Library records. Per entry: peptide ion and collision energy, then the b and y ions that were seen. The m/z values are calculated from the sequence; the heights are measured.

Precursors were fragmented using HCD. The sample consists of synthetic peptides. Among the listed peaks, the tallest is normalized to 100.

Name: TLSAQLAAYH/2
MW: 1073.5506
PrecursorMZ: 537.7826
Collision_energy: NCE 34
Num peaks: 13
156.077 100 y1
215.139 62 b2
302.171 14 b3
319.140 69 y2
351.682 2 y6(2+)
390.177 37 y3
461.214 41 y4
501.267 2 b5
574.298 31 y5
702.357 9 y6
773.394 15 y7
860.426 56 y8
973.510 1 y9

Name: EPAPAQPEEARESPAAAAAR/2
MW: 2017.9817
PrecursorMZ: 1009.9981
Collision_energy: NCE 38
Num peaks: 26
175.119 21 y1
227.103 5 b2
246.156 3 y2
298.140 2 b3
317.193 3 y3
388.230 3 y4
395.193 1 b4
459.267 3 y5
530.305 1 y6
535.789 8 y11(2+)
594.288 3 b6
600.310 7 y12(2+)
627.357 10 y7
713.358 11 y14(2+)
714.389 16 y8
777.387 2 y15(2+)
843.432 8 y9
861.432 25 y17(2+)
896.950 9 y18(2+)
945.477 100 y19(2+)
949.426 1 b9
1070.570 3 y11
1176.564 1 b11
1199.613 1 y12
1392.639 1 b13
1425.708 3 y14

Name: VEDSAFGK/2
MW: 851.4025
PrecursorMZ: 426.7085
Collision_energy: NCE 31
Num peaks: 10
147.113 10 y1
204.134 35 y2
229.118 29 b2
255.140 1 y5(2+)
344.145 3 b3
351.203 36 y3
422.240 11 y4
509.272 28 y5
624.299 100 y6
753.341 79 y7

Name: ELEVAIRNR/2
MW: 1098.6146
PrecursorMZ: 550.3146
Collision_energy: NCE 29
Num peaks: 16
175.119 33 y1
243.134 36 b2
289.162 7 y2
315.196 6 y5(2+)
364.730 94 y6(2+)
372.177 32 b3
429.251 33 y7(2+)
445.263 5 y3
471.245 5 b4
485.793 100 y8(2+)
558.347 5 y4
629.384 19 y5
728.453 5 y6
811.467 8 b7
857.495 14 y7
925.510 25 b8

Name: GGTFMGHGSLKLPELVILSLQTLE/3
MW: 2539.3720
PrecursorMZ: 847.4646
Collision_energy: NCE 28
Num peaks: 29
148.060 43 y1
216.098 8 b3
261.145 55 y2
362.192 23 y3
490.251 14 y4
494.207 4 b5
593.805 26 b12(2+)
688.287 12 b7
706.853 10 b14(2+)
745.309 5 b8
763.395 30 b15(2+)
803.451 11 y7
812.929 100 b16(2+)
832.341 7 b9
869.471 91 b17(2+)
916.535 5 y8
926.013 46 b18(2+)
945.425 24 b10
969.529 69 b19(2+)
1026.072 31 b20(2+)
1073.520 15 b11
1090.101 13 b21(2+)
1140.625 12 b22(2+)
1186.604 24 b12
1213.672 3 y22(2+)
1412.699 4 b14
1525.783 5 b15
1624.852 6 b16
1737.936 6 b17

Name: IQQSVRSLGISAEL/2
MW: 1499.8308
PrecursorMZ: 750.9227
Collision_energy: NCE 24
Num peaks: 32
132.102 5 y1
242.150 72 b2
261.145 46 y2
332.182 17 y3
370.208 16 b3
419.214 65 y4
456.767 2 b8(2+)
457.241 5 b4
485.277 12 b9(2+)
532.298 7 y5
541.819 22 b10(2+)
556.309 7 b5
585.336 23 b11(2+)
589.319 17 y6
620.854 17 b12(2+)
630.351 6 y12(2+)
685.375 66 b13(2+)
694.381 6 y13(2+)
702.403 4 y7
712.410 11 b6
789.435 3 y8
799.442 6 b7
912.526 36 b8
945.536 13 y9
969.548 19 b9
1044.605 4 y10
1082.632 100 b10
1131.637 15 y11
1169.664 19 b11
1240.701 32 b12
1259.695 34 y12
1369.743 3 b13